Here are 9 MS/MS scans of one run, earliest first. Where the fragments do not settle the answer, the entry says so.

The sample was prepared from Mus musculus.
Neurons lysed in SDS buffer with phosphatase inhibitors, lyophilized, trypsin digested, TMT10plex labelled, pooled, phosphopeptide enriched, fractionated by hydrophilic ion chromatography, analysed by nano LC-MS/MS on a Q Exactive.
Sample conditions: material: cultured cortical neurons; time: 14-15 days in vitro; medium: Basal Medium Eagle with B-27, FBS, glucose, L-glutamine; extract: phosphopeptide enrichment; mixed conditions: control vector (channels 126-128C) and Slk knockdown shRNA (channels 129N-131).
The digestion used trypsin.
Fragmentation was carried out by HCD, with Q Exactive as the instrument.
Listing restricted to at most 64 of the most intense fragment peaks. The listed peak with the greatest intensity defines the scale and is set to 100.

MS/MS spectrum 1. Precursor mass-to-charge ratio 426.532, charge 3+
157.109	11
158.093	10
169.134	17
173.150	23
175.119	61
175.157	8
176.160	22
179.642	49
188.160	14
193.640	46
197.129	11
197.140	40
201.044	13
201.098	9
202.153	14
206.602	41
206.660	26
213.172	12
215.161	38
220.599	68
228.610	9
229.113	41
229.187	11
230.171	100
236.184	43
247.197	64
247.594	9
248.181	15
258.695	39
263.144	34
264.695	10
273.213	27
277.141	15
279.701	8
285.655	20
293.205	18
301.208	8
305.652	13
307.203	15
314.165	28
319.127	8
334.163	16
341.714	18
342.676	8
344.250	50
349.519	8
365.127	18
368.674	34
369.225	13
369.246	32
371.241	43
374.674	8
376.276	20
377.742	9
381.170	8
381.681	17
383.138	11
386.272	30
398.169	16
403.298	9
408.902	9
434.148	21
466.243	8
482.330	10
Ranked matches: not identified
Measured neutral mass: 1276.574 Da

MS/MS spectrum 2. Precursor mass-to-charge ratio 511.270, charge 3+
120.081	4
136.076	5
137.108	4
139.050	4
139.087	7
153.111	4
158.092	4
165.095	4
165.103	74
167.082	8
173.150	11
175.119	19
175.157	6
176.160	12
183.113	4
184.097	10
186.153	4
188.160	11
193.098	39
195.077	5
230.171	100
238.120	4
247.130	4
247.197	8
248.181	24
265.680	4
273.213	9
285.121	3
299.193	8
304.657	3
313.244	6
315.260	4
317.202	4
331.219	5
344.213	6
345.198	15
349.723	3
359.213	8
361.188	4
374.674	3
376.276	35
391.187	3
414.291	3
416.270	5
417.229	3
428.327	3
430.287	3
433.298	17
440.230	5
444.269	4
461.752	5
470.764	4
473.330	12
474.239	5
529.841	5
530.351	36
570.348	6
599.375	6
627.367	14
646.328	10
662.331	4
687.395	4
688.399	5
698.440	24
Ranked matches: unassigned
Measured neutral mass: 1530.788 Da

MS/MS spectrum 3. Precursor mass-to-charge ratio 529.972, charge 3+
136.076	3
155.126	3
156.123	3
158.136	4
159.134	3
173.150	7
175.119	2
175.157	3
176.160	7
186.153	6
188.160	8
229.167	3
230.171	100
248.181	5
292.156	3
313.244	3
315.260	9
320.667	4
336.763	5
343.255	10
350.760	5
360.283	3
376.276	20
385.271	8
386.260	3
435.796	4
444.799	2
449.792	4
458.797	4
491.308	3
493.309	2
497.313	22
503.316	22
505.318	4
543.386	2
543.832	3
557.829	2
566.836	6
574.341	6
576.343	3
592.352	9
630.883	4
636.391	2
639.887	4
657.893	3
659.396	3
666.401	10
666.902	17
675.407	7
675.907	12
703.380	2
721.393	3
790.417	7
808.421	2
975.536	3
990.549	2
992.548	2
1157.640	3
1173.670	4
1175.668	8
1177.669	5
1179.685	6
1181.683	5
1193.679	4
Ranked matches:
1. [+229.1629]-LK[+229.1629]S[+79.9663]ESEK[+229.1629]	very strong, 98%
Chemical formula: C58[13C]12H122N12[15N]3O23P
Measured neutral mass: 1586.894 Da
Fragment annotation:
* 230.171 = tag ion
* 315.260 = a1
* 343.255 = b1
* 350.760 = b2++
* 376.276 = y1
* 385.271 = b3-H3PO4++
* 449.792 = b4-H3PO4++
* 493.309 = b5-H3PO4++
* 497.313 = precursor-H3PO4+++
* 505.318 = y2
* 557.829 = b6-H3PO4++
* 574.341 = y3-H2O
* 592.352 = y3
* 703.380 = y4-H2O
* 721.393 = y4
* 790.417 = y5-H3PO4

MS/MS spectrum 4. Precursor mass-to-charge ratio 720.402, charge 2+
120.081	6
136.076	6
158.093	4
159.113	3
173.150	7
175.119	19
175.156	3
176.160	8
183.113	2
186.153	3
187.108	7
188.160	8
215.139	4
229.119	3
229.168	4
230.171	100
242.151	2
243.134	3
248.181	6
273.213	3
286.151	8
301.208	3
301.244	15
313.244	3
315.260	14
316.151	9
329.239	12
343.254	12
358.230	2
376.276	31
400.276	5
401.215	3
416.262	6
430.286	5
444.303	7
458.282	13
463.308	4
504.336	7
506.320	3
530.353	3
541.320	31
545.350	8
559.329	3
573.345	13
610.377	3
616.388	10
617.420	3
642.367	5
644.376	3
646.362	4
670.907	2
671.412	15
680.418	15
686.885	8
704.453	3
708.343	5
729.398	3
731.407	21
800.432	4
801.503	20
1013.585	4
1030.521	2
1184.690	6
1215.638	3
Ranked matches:
1. [+229.1629]-VET[+79.9663]PSLQK[+229.1629]	strong, 95%
Chemical formula: C55[13C]8H109N12[15N]2O21P
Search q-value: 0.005
Measured neutral mass: 1438.789 Da
Fragment annotation:
* 230.171 = tag ion
* 301.244 = a1
* 329.239 = b1
* 376.276 = y1
* 430.286 = a2
* 458.282 = b2
* 504.336 = y2
* 541.320 = b3-H3PO4
* 617.420 = y3
* 671.412 = precursor-H3PO4++
* 704.453 = y4
* 801.503 = y5
* 1013.585 = y7-H3PO4

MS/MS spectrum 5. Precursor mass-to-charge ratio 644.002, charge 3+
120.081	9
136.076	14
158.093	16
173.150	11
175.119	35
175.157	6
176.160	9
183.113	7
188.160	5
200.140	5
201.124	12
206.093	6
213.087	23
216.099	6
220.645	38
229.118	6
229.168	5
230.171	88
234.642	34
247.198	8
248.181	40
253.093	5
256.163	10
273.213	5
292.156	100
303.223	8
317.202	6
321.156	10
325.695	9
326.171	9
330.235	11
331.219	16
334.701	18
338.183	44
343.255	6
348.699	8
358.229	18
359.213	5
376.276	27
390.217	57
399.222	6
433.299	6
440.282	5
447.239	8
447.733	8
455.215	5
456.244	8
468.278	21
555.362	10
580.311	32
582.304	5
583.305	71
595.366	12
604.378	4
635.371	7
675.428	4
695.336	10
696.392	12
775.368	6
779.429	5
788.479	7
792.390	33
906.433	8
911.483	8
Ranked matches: no reliable match
Measured neutral mass: 1928.984 Da

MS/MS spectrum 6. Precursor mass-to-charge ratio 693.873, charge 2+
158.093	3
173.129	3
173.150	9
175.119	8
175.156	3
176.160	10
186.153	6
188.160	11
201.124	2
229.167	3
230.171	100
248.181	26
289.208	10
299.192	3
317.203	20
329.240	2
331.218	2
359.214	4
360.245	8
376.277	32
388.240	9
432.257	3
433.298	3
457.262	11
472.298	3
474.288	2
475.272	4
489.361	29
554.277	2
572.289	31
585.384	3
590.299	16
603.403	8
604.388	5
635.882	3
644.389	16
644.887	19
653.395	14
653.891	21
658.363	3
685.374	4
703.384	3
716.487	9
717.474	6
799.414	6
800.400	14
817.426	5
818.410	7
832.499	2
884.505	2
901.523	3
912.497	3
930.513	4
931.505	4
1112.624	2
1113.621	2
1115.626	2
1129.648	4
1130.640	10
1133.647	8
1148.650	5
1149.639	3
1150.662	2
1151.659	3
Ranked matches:
1. [+229.1629]-SAS[+79.9663]DINLK[+229.1629] selected as M+1	weak, 55%
2. [+229.1629]-SS[+79.9663]ADLDLK[+229.1629]	very weak, 25%
3. [+229.1629]-SAS[+79.9663]DLDLK[+229.1629]	very weak, 5%
4. [+229.1629]-S[+79.9663]SADLDLK[+229.1629]	very weak, 5%
Measured neutral mass: 1385.731 Da (M+1 peak)
Fragment annotation, assuming the first:
* 230.171 = tag ion
* 289.208 = a1
* 317.203 = b1
* 360.245 = a2
* 376.277 = y1
* 388.240 = b2
* 457.262 = b3-H3PO4
* 489.361 = y2
* 572.289 = b4-H3PO4
* 603.403 = y3
* 644.389 = precursor-H3PO4++
* 644.887 = precursor-H3PO4++ isotope
* 685.374 = b5-H3PO4
* 716.487 = y4
* 799.414 = b6-H3PO4
* 912.497 = b7-H3PO4

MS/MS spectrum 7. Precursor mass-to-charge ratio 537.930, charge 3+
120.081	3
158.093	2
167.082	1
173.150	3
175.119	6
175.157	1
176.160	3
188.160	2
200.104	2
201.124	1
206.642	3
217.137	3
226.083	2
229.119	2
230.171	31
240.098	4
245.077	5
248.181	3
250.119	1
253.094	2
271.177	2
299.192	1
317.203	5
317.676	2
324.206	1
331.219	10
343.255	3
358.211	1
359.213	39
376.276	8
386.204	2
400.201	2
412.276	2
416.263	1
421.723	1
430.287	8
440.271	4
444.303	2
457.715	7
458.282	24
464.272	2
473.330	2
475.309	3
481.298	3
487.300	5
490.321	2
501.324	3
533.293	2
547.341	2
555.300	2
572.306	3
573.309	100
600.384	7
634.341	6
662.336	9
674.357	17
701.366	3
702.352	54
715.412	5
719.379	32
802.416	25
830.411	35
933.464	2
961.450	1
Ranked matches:
1. [+229.1629]-SFS[+79.9663]EHDLAQLR	strong, 90%
Chemical formula: C64[13C]4H108N18[15N]O24P
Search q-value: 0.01
Measured neutral mass: 1610.768 Da
Fragment annotation:
* 120.081 = imm. F
* 158.093 = y1-NH3
* 175.119 = y1
* 230.171 = tag ion
* 271.177 = y2-NH3
* 317.203 = b1
* 358.211 = y6++
* 400.201 = b5-H3PO4++
* 416.263 = y3
* 457.715 = b6-H3PO4++
* 464.272 = b2
* 487.300 = y4
* 533.293 = b3-H3PO4
* 600.384 = y5
* 662.336 = b4-H3PO4
* 715.412 = y6

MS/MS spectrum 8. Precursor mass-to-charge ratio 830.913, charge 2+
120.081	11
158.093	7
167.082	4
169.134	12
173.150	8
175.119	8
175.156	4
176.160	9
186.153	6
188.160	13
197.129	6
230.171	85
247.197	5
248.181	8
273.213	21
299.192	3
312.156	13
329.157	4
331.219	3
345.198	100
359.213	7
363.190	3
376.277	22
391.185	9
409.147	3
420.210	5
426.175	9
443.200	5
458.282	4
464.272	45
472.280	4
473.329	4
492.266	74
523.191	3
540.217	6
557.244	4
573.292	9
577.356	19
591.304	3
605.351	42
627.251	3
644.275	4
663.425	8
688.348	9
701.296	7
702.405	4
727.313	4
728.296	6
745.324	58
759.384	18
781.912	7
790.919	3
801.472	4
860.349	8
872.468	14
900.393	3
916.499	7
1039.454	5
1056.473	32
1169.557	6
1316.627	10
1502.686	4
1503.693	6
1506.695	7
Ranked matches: unidentified
Measured neutral mass: 1659.811 Da

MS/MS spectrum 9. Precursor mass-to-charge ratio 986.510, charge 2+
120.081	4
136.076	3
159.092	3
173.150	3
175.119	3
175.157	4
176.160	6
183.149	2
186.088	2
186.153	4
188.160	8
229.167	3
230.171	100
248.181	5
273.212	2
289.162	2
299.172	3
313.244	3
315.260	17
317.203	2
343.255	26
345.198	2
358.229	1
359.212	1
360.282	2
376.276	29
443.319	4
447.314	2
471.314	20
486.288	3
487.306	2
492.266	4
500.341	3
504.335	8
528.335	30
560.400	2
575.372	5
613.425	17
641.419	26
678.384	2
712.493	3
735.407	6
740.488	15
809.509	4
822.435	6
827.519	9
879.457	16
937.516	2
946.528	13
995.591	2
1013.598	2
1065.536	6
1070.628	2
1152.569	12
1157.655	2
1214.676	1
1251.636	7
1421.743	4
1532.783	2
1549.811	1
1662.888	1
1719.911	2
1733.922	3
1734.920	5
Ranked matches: no peptide assigned
Measured neutral mass: 1971.005 Da